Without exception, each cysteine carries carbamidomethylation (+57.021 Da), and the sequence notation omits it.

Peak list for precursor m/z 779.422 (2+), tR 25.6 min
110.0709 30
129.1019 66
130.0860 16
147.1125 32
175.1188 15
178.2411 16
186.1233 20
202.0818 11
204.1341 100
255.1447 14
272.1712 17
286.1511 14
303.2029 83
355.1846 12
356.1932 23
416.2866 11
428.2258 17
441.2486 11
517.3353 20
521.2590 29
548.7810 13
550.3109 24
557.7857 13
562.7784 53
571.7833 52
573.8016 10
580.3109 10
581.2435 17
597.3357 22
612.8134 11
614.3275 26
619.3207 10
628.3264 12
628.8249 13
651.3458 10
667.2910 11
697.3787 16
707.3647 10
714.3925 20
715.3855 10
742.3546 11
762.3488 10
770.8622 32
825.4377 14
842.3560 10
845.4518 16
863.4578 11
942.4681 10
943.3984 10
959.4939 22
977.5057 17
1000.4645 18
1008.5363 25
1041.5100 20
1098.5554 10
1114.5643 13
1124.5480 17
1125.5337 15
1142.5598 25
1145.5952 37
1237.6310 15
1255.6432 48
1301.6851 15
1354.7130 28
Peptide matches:
#1 KQGVHFQTDTIVGK - near certain, 99%
Modifications: none | Chemical formula: C69H112N20O21 | Matched intensity: 65% | Backbone bonds with an ion: 10 of 13 | Precursor neutral mass: 1556.829 Da
Peak labels:
110.0709 30 imm H
129.1019 66 y1-H2O
130.0860 16 y1-NH3
147.1125 32 y1
175.1188 15 ?
178.2411 16 ?
186.1233 20 y2-H2O
202.0818 11 ?
204.1341 100 y2
255.1447 14 ?
272.1712 17 ?
286.1511 14 ?
303.2029 83 y3
355.1846 12 ?
356.1932 23 ?
416.2866 11 y4
428.2258 17 ?
441.2486 11 ?
517.3353 20 y5
521.2590 29 b9(2+)
548.7810 13 ?
550.3109 24 b5
557.7857 13 ?
562.7784 53 b10-H2O(2+)
571.7833 52 b10(2+)
573.8016 10 ?
580.3109 10 ?
581.2435 17 ?
597.3357 22 ?
612.8134 11 ?
614.3275 26 y11-NH3(2+)
619.3207 10 b11-H2O(2+)
628.3264 12 b11(2+)
628.8249 13 b11(2+) 13C
651.3458 10 y12(2+)
667.2910 11 ?
697.3787 16 b6
707.3647 10 ?
714.3925 20 ?
715.3855 10 ?
742.3546 11 ?
762.3488 10 ?
770.8622 32 ?
825.4377 14 b7
842.3560 10 ?
845.4518 16 ?
863.4578 11 ?
942.4681 10 ?
943.3984 10 ?
959.4939 22 ?
977.5057 17 ?
1000.4645 18 ?
1008.5363 25 y9
1041.5100 20 b9
1098.5554 10 ?
1114.5643 13 a10
1124.5480 17 b10-H2O
1125.5337 15 b10-NH3
1142.5598 25 b10
1145.5952 37 y10
1237.6310 15 b11-H2O
1255.6432 48 b11
1301.6851 15 y12
1354.7130 28 b12

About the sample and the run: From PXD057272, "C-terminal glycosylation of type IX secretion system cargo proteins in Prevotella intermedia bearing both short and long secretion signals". The sample analysed here came from Prevotella intermedia ATCC 25611 = DSM 20706. The sample: strain: ATCC 25611; medium: brain-heart infusion and tryptic soy broth with hemin, vitamin K and cysteine; time: 24 h growth. For digestion, trypsin was used. Instrument = Orbitrap Fusion Lumos.